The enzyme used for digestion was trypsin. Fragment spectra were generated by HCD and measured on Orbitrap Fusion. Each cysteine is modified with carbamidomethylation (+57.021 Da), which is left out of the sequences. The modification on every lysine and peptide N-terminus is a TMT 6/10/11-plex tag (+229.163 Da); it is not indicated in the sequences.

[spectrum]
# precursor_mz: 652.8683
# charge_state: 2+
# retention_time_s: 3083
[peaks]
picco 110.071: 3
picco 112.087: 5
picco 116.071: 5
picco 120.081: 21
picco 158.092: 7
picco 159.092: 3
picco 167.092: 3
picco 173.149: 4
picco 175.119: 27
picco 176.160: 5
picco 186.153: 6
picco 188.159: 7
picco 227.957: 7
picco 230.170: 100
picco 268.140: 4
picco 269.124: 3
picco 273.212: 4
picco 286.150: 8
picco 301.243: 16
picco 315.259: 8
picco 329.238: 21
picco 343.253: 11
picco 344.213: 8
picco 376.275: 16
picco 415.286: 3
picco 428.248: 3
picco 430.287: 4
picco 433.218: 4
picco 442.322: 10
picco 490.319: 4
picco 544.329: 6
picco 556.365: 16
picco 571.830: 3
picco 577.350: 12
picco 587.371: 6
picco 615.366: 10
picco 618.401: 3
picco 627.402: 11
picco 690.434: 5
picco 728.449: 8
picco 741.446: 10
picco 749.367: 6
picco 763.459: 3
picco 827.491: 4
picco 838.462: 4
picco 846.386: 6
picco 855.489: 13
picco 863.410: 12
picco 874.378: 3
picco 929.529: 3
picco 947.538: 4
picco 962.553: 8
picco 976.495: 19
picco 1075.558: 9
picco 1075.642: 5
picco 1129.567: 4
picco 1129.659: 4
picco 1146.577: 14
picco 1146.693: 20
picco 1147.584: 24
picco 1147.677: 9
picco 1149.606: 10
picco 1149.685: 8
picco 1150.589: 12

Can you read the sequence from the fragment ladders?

Precursor neutral mass is 1303.722 Da (m/z 652.8683, charge state 2+).

y series, read from the C-terminus, beginning at water plus a proton (19.018):
y1 175.119: +156.101 = R
y(n) 749.367: +574.248 = residues not identified by this step
y(n) 863.410: +114.043 = N
y(n) 976.495: +113.085 = L/I
Delta mass, final y ion to intact peptide (MH+): 328.23 = V with the terminal +229.16

Stepping through the b ions from the N-terminus, beginning from a proton (1.007):
b1 329.238: +328.231 = V with the terminal +229.16
b2 442.322: +113.084 = L/I
b3 556.365: +114.043 = N
b4 627.402: +71.037 = A
b5 741.446: +114.044 = N
b6 855.489: +114.043 = N
Gap from the last b ion to MH+ - H2O: 431.23 = residues not identified by this step

Joining the ladders at b 855.489 and y 175.119: 275.13 = tentatively F + Q, order unknown

Result: VLNANN<gap 275.13>R, incomplete where a mass is shown. Read L as L or I.

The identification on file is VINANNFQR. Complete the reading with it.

Gap 275.13 -> FQ (275.127)
Its calculated mass is 1303.720 Da, and the precursor gives 1303.722.

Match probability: 99%
Labelled peaks: 112.087 is imm. R-NH3, 120.081 is imm. F, 158.092 is y1-NH3, 175.119 is y1, 230.170 is whole tag, 286.150 is y2-NH3, 301.243 is a1, 329.238 is b1, 433.218 is y3-NH3, 442.322 is b2, 556.365 is b3, 627.402 is b4, 741.446 is b5, 749.367 is y6, 827.491 is a6, 838.462 is b6-NH3, 846.386 is y7-NH3, 855.489 is b6, 863.410 is y7, 976.495 is y8